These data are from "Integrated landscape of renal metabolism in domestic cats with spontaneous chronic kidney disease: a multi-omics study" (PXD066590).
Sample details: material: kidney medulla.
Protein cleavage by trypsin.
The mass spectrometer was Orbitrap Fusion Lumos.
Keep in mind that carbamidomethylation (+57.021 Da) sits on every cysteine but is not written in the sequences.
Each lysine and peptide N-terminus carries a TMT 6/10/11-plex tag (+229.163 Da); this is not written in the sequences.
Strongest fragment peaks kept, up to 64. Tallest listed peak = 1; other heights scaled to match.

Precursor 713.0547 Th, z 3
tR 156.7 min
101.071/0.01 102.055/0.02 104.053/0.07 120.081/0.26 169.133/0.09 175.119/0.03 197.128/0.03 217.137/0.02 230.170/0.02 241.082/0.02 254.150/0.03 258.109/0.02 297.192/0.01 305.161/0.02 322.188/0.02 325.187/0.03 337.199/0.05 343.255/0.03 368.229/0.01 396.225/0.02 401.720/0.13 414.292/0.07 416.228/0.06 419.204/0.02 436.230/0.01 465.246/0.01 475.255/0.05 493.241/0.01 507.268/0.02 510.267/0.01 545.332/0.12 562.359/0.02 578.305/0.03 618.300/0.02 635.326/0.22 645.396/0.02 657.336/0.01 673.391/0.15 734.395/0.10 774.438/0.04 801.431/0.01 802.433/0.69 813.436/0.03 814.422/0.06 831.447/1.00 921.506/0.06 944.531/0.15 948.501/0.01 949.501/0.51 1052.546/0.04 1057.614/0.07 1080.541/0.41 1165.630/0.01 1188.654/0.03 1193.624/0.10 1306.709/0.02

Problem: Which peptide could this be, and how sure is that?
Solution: LAMQEFMILPVGAANFR
Match confidence: 0.99

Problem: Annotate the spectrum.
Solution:
101.071	Imm-Q
102.055	Imm-E
104.053	Imm-M
120.081	Imm-F
169.133	internal PV-CO
175.119	y1
197.128	internal PV
230.170	intact tag
254.150	internal PVG
258.109	internal QE
305.161	y2-NH3
322.188	y2
325.187	internal PVGA
343.255	b1
396.225	internal PVGAA
414.292	b2
416.228	y8^2
419.204	y3-NH3
436.230	y3
507.268	y4
510.267	internal PVGAAN
545.332	b3
578.305	y5
618.300	y6-NH3
635.326	y6
645.396	a4
673.391	b4
734.395	y7
774.438	a5
802.433	b5
814.422	y8-NH3
831.447	y8
921.506	a6
944.531	y9
949.501	b6
1052.546	a7
1057.614	y10
1080.541	b7
1165.630	a8
1188.654	y11
1193.624	b8
1306.709	b9

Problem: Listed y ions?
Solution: y1, y2, y3, y4, y5, y6, y7, y8, y9, y10 and y11.

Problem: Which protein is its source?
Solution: phosphopyruvate hydratase (ENO1, A0ABI8AHC4), residues 163 to 179.

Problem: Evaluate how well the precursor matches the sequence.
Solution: That is an error of -0.2 ppm, since the calculated m/z is 713.0548.

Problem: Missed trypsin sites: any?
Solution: There are none.